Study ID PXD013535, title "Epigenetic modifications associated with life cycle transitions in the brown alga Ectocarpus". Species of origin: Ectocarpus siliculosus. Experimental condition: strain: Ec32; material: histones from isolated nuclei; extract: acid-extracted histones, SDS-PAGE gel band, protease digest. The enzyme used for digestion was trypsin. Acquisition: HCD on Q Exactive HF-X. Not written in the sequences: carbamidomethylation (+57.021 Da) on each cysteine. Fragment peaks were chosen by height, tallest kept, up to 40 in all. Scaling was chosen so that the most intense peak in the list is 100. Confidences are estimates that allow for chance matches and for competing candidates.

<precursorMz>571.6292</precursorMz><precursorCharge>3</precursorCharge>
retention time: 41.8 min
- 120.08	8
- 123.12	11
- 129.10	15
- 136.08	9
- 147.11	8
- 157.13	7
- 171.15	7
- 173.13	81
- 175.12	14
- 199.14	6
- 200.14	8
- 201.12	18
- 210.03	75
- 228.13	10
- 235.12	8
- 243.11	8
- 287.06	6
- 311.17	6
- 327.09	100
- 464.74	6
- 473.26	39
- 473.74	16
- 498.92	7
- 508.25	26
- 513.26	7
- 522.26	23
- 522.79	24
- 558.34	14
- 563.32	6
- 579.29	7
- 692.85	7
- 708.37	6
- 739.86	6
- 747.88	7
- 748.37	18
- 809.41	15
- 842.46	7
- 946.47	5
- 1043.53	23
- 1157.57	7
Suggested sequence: SLQNINPHTQEYIR (firm, 99%)
Modified residues: none
Error: +0.9 ppm
Backbone bonds with an ion: 8 of 13
From protein: Eukaryotic translation initiation factor 3 subunit C (EIF3c, D8LM18)
Measured neutral mass: 1711.866 Da
Assignments: 136.08 imm Y, 173.13 a2, 175.12 y1, 200.14 internal NI-CO, 201.12 b2, 228.13 internal NI, 235.12 internal PH, 243.11 internal QN, 311.17 b3-H2O, 464.74 y7-H2O++, 473.74 y7++, 513.26 y8-H2O++, 522.26 y8++, 579.29 y9++, 692.85 y11++, 708.37 y5, 747.88 y12-H2O++, 748.37 y12-NH3++, 809.41 y6, 946.47 y7, 1043.53 y8, 1157.57 y9